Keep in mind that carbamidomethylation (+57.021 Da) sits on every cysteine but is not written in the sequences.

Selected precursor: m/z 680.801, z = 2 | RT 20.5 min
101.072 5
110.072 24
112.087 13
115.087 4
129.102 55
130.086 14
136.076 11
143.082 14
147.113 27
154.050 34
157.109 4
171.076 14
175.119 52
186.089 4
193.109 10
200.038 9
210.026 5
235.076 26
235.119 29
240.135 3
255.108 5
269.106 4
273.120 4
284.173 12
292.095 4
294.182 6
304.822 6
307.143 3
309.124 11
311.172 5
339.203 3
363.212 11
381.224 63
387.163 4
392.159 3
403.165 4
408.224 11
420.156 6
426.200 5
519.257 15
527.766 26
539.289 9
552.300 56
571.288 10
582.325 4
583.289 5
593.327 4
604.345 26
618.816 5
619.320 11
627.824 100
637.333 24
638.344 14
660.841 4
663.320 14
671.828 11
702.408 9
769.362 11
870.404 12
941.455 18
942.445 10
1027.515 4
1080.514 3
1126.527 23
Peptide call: SM(ox)GQATWSDPHK (prob. 0.99)
Modified residues: oxidation on M2
Chemical formula: C57H85N17O20S
Calculated monoisotopic mass: 1359.5877 Da
Share of listed intensity explained: 35%
Bonds covered: 9 of 11
Species: Homo sapiens
Neutral mass: 1359.587 Da
Fragment annotation: y1 at 147.11, y2 at 284.17, y3 at 381.22, y5 at 583.29, y6 at 769.36, y7 at 870.40, y8 at 941.46, y10 at 1126.53, b2 at 235.08, b3 at 292.10, b4 at 420.16, y1-H2O at 129.10, y1-NH3 at 130.09, y3-H2O at 363.21, b2-CH4SO at 171.08, a4 at 392.16, immonium Q at 101.07, immonium H at 110.07

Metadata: Sample: Homo sapiens. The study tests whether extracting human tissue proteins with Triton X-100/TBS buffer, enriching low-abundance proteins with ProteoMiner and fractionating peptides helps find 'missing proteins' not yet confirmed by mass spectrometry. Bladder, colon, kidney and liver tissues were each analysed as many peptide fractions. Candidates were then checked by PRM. Sample details: material: liver tissue; method: LC-MS/MS, Q Exactive HF. Precursor fragmentation: HCD.